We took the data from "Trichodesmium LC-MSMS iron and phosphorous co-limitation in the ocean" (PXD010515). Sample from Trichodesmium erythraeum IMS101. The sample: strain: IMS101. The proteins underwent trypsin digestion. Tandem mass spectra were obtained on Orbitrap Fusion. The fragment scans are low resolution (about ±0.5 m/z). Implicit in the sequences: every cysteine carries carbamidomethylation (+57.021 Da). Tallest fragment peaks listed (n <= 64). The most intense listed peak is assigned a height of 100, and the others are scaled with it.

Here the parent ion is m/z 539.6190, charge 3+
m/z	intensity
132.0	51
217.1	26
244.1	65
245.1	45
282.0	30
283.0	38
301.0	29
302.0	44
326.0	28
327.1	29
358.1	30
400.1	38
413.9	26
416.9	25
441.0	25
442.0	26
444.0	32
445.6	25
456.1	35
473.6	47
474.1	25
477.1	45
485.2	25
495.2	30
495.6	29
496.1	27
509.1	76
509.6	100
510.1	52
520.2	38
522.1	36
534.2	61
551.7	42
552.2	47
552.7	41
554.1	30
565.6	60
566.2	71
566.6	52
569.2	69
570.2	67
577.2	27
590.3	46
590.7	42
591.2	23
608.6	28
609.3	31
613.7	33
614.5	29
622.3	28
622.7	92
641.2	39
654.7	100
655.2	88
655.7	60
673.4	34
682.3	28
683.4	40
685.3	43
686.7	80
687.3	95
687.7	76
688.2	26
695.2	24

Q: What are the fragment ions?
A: 132.0 is y1, 485.2 is b4, 474.1 is b8++, 509.1 is b9++, 566.2 is b10++, 622.3 is b11++, 686.7 is b12++

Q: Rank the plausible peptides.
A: {"RRGDNAEM[Oxidation]AIIELI": 0.99}

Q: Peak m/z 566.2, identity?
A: The peak at m/z 566.2 belongs to b10++, i.e. the first 10 residues (RRGDNAEMAI), charge 2+.

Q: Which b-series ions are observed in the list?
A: b4, b8, b9, b10, b11 and b12.

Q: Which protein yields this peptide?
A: Large ribosomal subunit protein bL17 (rplQ, Q110D2), residues 103 to 116.

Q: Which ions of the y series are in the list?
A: y1.